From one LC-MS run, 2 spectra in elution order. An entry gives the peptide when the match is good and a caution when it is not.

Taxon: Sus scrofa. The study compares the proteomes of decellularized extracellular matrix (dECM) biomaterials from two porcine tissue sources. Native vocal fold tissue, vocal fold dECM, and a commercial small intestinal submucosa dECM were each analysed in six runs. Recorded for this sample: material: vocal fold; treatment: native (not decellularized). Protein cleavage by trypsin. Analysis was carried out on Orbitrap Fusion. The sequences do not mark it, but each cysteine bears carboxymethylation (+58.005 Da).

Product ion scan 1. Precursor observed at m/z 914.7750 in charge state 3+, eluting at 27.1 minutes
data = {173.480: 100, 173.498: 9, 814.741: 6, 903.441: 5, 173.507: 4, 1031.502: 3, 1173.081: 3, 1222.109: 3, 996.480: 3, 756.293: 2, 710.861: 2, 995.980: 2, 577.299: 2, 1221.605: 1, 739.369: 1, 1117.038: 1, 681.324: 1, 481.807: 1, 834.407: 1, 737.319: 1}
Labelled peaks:
  577.299 y11++
  681.324 b8
  710.861 y14++
  739.369 y15++
  903.441 y19++
  995.980 y21++
  996.480 y21++ isotope
  1031.502 y22++
  1173.081 y25++
  1221.605 y26++
  1222.109 y26++ isotope
Shortlist:
1) GEGGPP[+15.9949]GIAGQP[+15.9949]GGTGPP[+15.9949]GPP[+15.9949]GP[+15.9949]QGVKGER (long shot)
2) GEGGPP[+15.9949]GIAGQP[+15.9949]GGTGPP[+15.9949]GP[+15.9949]P[+15.9949]GPQGVKGER (long shot)
The fragments leave the site open.

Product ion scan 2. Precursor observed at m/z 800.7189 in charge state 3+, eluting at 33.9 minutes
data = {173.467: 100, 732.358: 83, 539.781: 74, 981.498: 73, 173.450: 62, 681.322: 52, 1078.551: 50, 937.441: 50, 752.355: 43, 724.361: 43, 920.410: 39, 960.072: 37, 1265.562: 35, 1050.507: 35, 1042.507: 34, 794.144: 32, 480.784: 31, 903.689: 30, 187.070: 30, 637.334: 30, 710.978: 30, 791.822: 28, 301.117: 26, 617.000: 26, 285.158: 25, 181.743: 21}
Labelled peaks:
  187.070 b2
  301.117 b4
  539.781 y11++
  681.322 b8
  724.361 a9
  732.358 y16++
  752.355 b9
  920.410 b11-NH3
  937.441 b11
  981.498 y10
  1050.507 y23++
  1078.551 y11
  1265.562 b15
Shortlist:
1) GEGGPP[+15.9949]GIAGQP[+15.9949]GGTGPP[+15.9949]GPP[+15.9949]GP[+15.9949]QGVK (long shot)
2) GEGGPP[+15.9949]GIAGQP[+15.9949]GGTGPP[+15.9949]GP[+15.9949]P[+15.9949]GPQGVK (long shot)
The fragments leave the site open.